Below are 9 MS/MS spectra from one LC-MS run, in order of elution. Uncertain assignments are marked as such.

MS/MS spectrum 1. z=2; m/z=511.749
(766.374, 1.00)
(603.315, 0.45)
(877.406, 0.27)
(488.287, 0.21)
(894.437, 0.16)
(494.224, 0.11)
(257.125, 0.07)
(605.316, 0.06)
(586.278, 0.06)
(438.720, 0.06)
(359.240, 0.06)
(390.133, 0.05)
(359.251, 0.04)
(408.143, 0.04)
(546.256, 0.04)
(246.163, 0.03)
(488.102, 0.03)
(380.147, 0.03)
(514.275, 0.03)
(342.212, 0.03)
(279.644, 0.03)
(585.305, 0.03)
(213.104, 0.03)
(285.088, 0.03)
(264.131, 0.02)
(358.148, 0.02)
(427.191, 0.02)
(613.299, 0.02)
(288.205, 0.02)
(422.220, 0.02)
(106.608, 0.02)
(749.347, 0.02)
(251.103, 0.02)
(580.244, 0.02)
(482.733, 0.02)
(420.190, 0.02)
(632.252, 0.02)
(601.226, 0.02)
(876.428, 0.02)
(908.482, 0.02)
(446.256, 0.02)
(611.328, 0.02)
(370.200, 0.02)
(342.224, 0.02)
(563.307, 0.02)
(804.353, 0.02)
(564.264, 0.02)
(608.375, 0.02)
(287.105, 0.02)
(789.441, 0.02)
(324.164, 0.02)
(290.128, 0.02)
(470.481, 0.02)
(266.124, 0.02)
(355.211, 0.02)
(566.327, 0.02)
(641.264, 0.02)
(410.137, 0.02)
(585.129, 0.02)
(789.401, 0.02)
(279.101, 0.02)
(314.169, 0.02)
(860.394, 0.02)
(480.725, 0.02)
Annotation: {"251.103": "YD-CO internal", "257.125": "b_2", "279.101": "YD internal", "342.212": "y_3-NH3", "359.240": "y_3", "390.133": "YDE-H2O internal", "408.143": "YDE internal", "420.190": "b_3", "438.720": "y_7-H2O^2", "488.287": "y_4", "585.305": "y_5-H2O", "586.278": "y_5-NH3", "603.315": "y_5", "749.347": "y_6-NH3", "766.374": "y_6", "876.428": "y_7-H2O", "877.406": "y_7-NH3", "894.437": "y_7"}
Putative IDs: {"[Carbamidomethyl]-AQYDELAR": "90%"}

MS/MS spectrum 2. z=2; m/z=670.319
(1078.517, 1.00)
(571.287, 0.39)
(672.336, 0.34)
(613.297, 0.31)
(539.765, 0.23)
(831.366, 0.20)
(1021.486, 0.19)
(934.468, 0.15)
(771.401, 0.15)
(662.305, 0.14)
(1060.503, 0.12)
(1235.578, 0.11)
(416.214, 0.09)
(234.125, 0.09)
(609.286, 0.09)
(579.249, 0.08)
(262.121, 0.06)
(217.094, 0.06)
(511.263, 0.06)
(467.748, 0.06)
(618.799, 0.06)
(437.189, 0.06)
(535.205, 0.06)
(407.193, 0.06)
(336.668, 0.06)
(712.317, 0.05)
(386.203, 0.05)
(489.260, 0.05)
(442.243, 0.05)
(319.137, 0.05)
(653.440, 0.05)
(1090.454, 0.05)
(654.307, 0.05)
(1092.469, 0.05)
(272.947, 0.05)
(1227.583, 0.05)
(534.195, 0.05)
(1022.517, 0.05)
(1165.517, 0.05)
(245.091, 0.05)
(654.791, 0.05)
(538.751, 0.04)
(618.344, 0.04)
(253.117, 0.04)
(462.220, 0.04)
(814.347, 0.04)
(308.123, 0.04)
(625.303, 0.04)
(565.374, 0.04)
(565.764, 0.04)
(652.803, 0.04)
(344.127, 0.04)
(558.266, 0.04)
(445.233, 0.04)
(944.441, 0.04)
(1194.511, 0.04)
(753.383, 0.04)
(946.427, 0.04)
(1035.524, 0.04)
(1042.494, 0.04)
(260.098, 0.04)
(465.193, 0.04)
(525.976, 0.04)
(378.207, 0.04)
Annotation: {"234.125": "a_2", "245.091": "b_2-NH3", "262.121": "b_2", "308.123": "GSY internal", "319.137": "b_3", "336.668": "y_5^2", "386.203": "y_6^2", "407.193": "GSYV internal", "416.214": "y_3-H2O", "539.765": "y_9^2", "571.287": "y_4", "613.297": "y_10^2", "672.336": "y_5", "753.383": "y_6-H2O", "771.401": "y_6", "934.468": "y_7", "1021.486": "y_8", "1060.503": "y_9-H2O", "1078.517": "y_9", "1092.469": "b_9"}
Putative IDs: {"NFGSYVTHE[Carbamidomethyl]TK": "45%", "NFGSYVTH[Carbamidomethyl]ETK": "30%"}

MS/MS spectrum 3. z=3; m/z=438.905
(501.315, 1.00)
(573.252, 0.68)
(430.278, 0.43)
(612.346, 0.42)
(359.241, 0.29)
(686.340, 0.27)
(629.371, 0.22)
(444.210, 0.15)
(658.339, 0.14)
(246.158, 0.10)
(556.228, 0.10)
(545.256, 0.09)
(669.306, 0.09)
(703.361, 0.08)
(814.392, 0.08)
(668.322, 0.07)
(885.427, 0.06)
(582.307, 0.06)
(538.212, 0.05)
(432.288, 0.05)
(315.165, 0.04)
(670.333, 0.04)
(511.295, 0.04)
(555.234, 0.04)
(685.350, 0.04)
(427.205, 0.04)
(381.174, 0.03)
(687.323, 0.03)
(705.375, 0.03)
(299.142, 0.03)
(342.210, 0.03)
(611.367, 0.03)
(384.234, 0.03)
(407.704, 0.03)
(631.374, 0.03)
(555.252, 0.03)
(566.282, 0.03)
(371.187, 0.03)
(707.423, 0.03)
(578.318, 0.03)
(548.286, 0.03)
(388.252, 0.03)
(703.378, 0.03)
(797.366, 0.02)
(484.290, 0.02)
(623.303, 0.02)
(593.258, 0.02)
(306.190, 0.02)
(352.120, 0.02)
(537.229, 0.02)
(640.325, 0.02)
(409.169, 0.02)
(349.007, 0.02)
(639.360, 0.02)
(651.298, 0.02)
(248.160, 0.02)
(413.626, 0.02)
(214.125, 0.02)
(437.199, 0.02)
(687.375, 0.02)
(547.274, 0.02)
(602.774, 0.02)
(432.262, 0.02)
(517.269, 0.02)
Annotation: {"246.158": "y_2", "315.165": "b_2", "342.210": "y_3-NH3", "359.241": "y_3", "407.704": "b_6^2", "430.278": "y_4", "444.210": "b_3", "484.290": "y_5-NH3", "501.315": "y_5", "545.256": "a_4", "555.234": "b_4-H2O", "556.228": "b_4-NH3", "573.252": "b_4", "612.346": "y_6-NH3", "629.371": "y_6", "658.339": "a_5", "668.322": "b_5-H2O", "669.306": "b_5-NH3", "686.340": "b_5", "797.366": "b_6-NH3", "814.392": "b_6", "885.427": "b_7"}
Putative IDs: {"[Carbamidomethyl]-KEEELQAALAR": "70%"}

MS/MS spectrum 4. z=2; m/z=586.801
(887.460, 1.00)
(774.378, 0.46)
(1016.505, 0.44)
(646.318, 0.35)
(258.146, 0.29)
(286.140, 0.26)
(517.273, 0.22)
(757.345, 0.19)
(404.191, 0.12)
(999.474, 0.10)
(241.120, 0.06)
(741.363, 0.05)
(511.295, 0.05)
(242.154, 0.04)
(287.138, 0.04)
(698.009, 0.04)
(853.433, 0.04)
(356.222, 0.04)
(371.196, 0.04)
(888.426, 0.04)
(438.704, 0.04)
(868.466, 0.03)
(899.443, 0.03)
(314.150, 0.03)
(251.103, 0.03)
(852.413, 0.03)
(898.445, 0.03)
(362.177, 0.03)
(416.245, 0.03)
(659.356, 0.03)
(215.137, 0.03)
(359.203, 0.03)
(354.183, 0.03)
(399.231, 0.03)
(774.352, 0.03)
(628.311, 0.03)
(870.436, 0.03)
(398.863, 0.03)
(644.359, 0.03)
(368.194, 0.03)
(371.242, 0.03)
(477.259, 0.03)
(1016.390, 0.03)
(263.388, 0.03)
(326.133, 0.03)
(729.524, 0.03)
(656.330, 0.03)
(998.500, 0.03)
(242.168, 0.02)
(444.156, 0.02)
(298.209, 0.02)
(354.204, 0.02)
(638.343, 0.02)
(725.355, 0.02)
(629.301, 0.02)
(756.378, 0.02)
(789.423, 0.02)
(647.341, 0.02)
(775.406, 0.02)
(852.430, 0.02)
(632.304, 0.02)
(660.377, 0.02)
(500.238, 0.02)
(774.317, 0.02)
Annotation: {"258.146": "a_2", "286.140": "b_2", "371.196": "ELQ internal", "404.191": "y_3", "500.238": "ELQE internal", "517.273": "y_4", "628.311": "y_5-H2O", "646.318": "y_5", "656.330": "b_5", "757.345": "y_6-NH3", "774.378": "y_6", "870.436": "y_7-NH3", "887.460": "y_7", "998.500": "y_8-H2O", "999.474": "y_8-NH3", "1016.505": "y_8"}
Putative IDs: {"[Carbamidomethyl]-VELQELNDR": "85%"}

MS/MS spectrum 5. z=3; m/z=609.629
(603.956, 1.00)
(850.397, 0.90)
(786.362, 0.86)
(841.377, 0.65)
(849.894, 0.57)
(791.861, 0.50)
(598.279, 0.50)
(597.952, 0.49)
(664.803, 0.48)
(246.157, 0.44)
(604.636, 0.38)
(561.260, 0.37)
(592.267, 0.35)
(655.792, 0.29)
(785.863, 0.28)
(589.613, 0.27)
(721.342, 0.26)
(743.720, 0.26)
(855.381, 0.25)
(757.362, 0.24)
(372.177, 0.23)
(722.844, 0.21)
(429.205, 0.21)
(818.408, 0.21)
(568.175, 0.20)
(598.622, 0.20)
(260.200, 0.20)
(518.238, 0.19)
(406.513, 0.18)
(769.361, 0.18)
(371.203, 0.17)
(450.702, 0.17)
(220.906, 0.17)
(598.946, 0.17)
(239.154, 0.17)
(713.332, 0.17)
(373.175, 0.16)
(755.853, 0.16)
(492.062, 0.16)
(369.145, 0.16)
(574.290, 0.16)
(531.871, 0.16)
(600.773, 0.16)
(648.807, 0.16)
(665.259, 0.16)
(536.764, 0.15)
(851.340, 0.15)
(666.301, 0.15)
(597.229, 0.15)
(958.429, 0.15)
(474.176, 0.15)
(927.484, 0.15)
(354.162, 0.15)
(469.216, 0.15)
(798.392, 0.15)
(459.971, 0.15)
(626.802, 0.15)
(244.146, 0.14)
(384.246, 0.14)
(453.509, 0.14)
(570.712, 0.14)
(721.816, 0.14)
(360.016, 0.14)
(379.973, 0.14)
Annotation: {"239.154": "b_2-H2O", "246.157": "y_2", "372.177": "ELE internal", "450.702": "y_7^2", "603.956": "parent-NH3^3", "655.792": "y_10-H2O^2", "664.803": "y_10^2", "721.342": "y_11^2", "785.863": "y_12^2", "841.377": "y_13-NH3^2", "849.894": "y_13^2", "850.397": "y_13^2 iso1", "927.484": "b_7"}
Putative IDs: {"KQELEE[Carbamidomethyl]IC[Carbamidomethyl]HDLEAR": "10%", "KQELE[Carbamidomethyl]EIC[Carbamidomethyl]HDLEAR": "10%", "KQELEEIC[Carbamidomethyl]H[Carbamidomethyl]DLEAR": "10%"}

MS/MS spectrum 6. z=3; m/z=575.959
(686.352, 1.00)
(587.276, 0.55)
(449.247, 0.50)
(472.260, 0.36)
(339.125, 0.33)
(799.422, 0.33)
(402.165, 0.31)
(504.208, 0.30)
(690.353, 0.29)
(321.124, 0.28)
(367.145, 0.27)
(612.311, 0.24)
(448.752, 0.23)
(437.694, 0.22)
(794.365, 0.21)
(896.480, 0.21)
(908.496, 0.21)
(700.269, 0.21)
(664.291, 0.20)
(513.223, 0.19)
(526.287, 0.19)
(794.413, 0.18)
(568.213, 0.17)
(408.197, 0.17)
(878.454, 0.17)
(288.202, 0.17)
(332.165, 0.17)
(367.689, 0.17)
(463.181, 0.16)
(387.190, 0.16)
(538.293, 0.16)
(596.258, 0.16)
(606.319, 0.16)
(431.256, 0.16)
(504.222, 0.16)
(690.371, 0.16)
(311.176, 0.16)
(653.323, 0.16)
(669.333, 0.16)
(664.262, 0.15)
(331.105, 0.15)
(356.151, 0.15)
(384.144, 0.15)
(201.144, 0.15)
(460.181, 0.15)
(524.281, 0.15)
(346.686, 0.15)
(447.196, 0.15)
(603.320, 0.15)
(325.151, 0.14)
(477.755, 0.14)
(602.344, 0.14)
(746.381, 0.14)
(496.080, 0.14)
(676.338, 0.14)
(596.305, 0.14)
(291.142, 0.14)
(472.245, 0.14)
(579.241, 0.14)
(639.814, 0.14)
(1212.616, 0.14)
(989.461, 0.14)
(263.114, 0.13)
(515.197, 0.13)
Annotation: {"384.144": "b_3-H2O", "402.165": "b_3", "448.752": "y_8^2", "472.245": "y_4", "526.287": "PLVDT internal", "587.276": "y_5", "606.319": "y_11^2", "669.333": "y_6-NH3", "686.352": "y_6", "700.269": "b_6-NH3", "799.422": "y_7", "896.480": "y_8"}
Putative IDs: {"[Carbamidomethyl]-ETNLDSLPLVDTHSK": "70%"}

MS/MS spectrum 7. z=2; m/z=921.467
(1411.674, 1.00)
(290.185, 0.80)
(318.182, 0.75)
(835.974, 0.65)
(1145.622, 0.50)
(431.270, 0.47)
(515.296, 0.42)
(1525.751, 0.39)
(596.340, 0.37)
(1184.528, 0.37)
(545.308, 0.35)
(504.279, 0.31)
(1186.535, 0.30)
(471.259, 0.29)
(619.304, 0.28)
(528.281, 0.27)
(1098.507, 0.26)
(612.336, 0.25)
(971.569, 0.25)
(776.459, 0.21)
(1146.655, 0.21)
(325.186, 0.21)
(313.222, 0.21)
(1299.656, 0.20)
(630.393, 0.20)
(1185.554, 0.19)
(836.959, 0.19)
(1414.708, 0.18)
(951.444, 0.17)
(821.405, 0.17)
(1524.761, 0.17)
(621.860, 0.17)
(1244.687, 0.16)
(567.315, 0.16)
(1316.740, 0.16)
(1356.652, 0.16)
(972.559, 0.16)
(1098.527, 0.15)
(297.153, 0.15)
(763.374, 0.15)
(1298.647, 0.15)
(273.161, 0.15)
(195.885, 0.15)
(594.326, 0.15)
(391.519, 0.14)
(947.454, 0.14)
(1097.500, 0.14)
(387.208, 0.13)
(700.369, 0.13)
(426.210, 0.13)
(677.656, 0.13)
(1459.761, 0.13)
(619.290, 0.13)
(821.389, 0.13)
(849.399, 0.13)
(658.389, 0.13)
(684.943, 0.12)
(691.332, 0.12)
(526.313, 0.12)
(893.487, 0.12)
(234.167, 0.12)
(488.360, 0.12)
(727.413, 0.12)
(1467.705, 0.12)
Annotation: {"290.185": "a_2", "318.182": "b_2", "431.270": "b_3", "504.279": "y_4", "545.308": "b_5", "619.304": "y_5", "658.389": "b_6", "727.413": "b_7-H2O", "821.405": "y_7", "1097.500": "y_9", "1184.528": "y_10", "1411.674": "y_13", "1467.705": "b_13", "1524.761": "y_14"}
Putative IDs: {"[Carbamidomethyl]-LFIGGLSFETTDESLR": "70%"}

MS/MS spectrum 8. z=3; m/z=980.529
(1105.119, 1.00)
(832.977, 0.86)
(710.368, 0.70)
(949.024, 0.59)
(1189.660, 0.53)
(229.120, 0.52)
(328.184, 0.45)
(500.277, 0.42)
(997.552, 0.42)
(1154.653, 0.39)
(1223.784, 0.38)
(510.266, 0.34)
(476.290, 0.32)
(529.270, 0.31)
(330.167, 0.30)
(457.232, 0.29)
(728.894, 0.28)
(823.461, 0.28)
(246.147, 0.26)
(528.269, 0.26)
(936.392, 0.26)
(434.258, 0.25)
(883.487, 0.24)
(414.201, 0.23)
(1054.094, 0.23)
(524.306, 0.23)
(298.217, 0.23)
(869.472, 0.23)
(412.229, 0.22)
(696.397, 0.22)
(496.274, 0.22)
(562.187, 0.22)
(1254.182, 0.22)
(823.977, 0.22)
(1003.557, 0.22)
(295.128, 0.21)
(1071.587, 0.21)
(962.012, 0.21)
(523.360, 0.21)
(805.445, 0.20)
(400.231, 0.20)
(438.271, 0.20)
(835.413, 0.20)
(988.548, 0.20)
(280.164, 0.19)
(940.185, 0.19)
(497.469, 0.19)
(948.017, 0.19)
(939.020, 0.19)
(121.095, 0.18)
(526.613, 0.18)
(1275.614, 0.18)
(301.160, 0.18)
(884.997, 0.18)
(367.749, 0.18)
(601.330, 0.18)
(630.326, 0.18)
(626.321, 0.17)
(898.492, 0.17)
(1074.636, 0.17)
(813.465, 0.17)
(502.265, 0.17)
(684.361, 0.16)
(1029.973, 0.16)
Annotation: none made
Putative IDs: no confident match

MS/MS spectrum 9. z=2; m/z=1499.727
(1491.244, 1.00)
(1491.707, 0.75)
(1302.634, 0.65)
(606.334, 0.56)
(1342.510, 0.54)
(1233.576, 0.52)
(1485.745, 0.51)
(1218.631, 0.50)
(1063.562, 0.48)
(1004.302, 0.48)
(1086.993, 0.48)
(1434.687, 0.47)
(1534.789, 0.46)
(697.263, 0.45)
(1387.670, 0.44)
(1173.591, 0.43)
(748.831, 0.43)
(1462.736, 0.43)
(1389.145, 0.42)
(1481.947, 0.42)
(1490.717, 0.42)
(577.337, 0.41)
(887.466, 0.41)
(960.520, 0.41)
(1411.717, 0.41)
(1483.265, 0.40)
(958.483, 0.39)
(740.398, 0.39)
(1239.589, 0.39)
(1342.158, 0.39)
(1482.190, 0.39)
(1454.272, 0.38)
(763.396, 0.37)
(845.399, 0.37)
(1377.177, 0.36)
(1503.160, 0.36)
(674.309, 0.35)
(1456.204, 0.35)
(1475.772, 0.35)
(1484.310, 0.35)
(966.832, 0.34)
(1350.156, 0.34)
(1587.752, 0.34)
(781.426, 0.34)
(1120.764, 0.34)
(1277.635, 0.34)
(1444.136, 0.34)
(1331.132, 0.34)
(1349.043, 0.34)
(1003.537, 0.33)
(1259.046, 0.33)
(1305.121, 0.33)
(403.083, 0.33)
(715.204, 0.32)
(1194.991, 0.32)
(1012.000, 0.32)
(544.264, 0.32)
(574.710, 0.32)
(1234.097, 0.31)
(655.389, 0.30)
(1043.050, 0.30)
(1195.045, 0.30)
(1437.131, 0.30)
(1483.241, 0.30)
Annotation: none made
Putative IDs: none found

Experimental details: The biological source of the sample is Homo sapiens. Conditions of this sample: strain: FreeStyle 293-F; material: cells; treatment: vehicle (DMSO); time: 10 min. Digested with trypsin.